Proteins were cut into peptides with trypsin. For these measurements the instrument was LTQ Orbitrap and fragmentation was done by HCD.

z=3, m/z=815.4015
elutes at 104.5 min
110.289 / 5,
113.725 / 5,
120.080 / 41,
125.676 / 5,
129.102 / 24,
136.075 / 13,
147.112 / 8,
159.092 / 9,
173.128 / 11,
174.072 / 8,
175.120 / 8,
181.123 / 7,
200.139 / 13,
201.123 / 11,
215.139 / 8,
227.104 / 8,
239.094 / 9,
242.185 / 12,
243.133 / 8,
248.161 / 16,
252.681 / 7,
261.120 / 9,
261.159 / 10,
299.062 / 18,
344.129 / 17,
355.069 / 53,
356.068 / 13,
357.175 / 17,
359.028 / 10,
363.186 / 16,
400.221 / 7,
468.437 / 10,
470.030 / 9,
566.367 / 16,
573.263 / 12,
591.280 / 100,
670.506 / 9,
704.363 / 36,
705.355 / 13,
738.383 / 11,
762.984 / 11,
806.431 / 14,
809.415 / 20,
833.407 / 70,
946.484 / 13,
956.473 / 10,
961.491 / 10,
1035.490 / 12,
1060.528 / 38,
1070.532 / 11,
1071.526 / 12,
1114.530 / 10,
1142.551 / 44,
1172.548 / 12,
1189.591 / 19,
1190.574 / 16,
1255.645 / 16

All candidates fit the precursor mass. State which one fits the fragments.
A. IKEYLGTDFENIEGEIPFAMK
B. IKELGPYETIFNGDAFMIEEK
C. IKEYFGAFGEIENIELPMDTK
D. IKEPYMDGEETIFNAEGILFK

Pick C, IKEYFGAFGEIENIELPMDTK. A count of matched b and y ions gives 2 for A, 2 for B, 15 for C and 2 for D.

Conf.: 0.90
Fragment matches:
y5: 591.28
y7: 833.41
b10: 1142.55
F immonium: 120.08
y9: 1060.53
y6: 704.36
y1-H2O: 129.10
b7: 809.42
y10: 1189.59
internal IEN: 357.18
internal PMD: 344.13
b11: 1255.65
y3: 363.19
y2: 248.16
Y immonium: 136.08
y8: 946.48
b2: 242.19
y10-NH3: 1172.55
y5-H2O: 573.26
b6: 738.38
b8: 956.47
internal EI-CO: 215.14
internal EI: 243.13
y1: 147.11